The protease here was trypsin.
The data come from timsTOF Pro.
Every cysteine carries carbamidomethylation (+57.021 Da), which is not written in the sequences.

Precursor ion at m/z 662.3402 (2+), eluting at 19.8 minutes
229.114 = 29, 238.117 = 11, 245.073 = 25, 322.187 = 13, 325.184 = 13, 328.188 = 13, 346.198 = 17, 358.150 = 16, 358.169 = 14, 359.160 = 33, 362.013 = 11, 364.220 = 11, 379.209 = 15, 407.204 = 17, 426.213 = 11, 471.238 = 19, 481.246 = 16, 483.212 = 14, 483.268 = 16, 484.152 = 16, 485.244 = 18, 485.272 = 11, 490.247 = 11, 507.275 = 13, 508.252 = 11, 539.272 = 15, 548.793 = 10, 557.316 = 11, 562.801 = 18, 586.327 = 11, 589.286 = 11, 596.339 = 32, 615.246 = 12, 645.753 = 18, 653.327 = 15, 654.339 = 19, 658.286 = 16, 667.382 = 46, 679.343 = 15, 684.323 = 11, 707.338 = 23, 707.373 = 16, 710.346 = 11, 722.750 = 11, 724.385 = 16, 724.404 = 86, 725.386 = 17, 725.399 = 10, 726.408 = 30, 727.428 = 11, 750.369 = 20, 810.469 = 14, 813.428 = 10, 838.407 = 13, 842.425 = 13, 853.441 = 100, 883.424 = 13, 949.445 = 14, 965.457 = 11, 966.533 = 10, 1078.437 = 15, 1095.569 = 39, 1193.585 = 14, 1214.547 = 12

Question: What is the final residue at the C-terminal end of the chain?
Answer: It is lysine (K).

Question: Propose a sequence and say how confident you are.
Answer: LDELEGALHQAK
P(correct): 99%

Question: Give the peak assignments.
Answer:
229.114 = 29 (b2), 238.117 = 11 (unknown), 245.073 = 25 (unknown), 322.187 = 13 (unknown), 325.184 = 13 (unknown), 328.188 = 13 (unknown), 346.198 = 17 (unknown), 358.150 = 16 (b3), 358.169 = 14 (unknown), 359.160 = 33 (unknown), 362.013 = 11 (unknown), 364.220 = 11 (unknown), 379.209 = 15 (unknown), 407.204 = 17 (unknown), 426.213 = 11 (unknown), 471.238 = 19 (b4), 481.246 = 16 (unknown), 483.212 = 14 (unknown), 483.268 = 16 (y4), 484.152 = 16 (unknown), 485.244 = 18 (unknown), 485.272 = 11 (unknown), 490.247 = 11 (unknown), 507.275 = 13 (unknown), 508.252 = 11 (unknown), 539.272 = 15 (y10-H2O(2+)), 548.793 = 10 (unknown), 557.316 = 11 (unknown), 562.801 = 18 (unknown), 586.327 = 11 (unknown), 589.286 = 11 (b11(2+)), 596.339 = 32 (y5), 615.246 = 12 (unknown), 645.753 = 18 (unknown), 653.327 = 15 (precursor-H2O(2+)), 654.339 = 19 (unknown), 658.286 = 16 (unknown), 667.382 = 46 (y6), 679.343 = 15 (unknown), 684.323 = 11 (unknown), 707.338 = 23 (unknown), 707.373 = 16 (y7-NH3), 710.346 = 11 (b7-H2O), 722.750 = 11 (unknown), 724.385 = 16 (unknown), 724.404 = 86 (y7), 725.386 = 17 (unknown), 725.399 = 10 (unknown), 726.408 = 30 (unknown), 727.428 = 11 (unknown), 750.369 = 20 (unknown), 810.469 = 14 (unknown), 813.428 = 10 (unknown), 838.407 = 13 (unknown), 842.425 = 13 (unknown), 853.441 = 100 (y8), 883.424 = 13 (unknown), 949.445 = 14 (unknown), 965.457 = 11 (unknown), 966.533 = 10 (y9), 1078.437 = 15 (unknown), 1095.569 = 39 (y10), 1193.585 = 14 (y11-NH3), 1214.547 = 12 (unknown)

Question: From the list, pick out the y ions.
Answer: y4, y5, y6, y7, y8, y9 and y10.

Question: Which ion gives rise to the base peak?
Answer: m/z: 853.441 | Ion: y8 | Description: the last 8 residues (EGALHQAK), charge 1+

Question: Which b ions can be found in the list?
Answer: b2, b3, b4 and b11.